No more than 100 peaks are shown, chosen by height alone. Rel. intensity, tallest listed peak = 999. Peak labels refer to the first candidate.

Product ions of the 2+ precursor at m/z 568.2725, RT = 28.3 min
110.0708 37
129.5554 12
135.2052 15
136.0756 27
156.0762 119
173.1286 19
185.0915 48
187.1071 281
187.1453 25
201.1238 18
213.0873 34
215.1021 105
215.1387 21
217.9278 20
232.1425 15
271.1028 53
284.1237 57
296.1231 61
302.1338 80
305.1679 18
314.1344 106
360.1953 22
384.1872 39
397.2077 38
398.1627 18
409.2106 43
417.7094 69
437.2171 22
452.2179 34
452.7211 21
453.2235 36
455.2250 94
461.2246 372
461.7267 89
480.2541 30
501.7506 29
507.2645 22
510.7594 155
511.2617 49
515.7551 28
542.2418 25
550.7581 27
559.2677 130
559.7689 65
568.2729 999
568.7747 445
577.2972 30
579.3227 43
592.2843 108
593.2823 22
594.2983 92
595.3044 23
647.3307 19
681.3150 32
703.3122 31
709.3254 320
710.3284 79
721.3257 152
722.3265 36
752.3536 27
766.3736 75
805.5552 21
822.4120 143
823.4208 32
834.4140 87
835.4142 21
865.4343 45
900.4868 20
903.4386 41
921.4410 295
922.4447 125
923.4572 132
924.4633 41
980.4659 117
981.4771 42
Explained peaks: [(232.1425, "y2 +GR"), (360.1953, "y3 +Q"), (507.2645, "y4 +F"), (594.2983, "y5 +S"), (709.3254, "y6 +D"), (822.4120, "y7 +L"), (923.4572, "y8 +T"), (510.7594, "y9^2 +P"), (213.0873, "b2 +DP"), (314.1344, "b3 +T"), (542.2418, "b5 +LD"), (453.2235, "y8-18^2"), (501.7506, "y9-18^2"), (296.1231, "b3-18"), (409.2106, "b4-18"), (185.0915, "a2"), (559.2677, "prec-18^2"), (568.2729, "prec^2"), (511.2617, "y9^2+i"), (559.7689, "prec-18^2+i"), (568.7747, "prec^2+i"), (595.3044, "y5+i"), (710.3284, "y6+i"), (823.4208, "y7+i"), (924.4633, "y8+i")]
Proposed peptides: {"DPTLDSFQGR": "99%"}
Modified residues: none; Chemical formula: C48H74N14O18; Calculated mass: 1134.5306 Da; Mass error: -0.1 ppm; Intensity explained: 50%; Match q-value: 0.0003; From protein: 6-phosphogluconate dehydrogenase, NADP(+)-dependent, decarboxylating (gndA, A0A0D8FRN7); Location: 267-276; Taxon: Ferrimicrobium acidiphilum

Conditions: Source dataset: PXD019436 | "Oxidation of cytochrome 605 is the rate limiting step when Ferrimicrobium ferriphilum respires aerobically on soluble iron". Biological source: Ferrimicrobium acidiphilum DSM 19497. Conditions of this sample: strain: DSM 19497; material: cells. Proteins were digested with trypsin. Note that the data were acquired on Orbitrap Fusion with HCD fragmentation.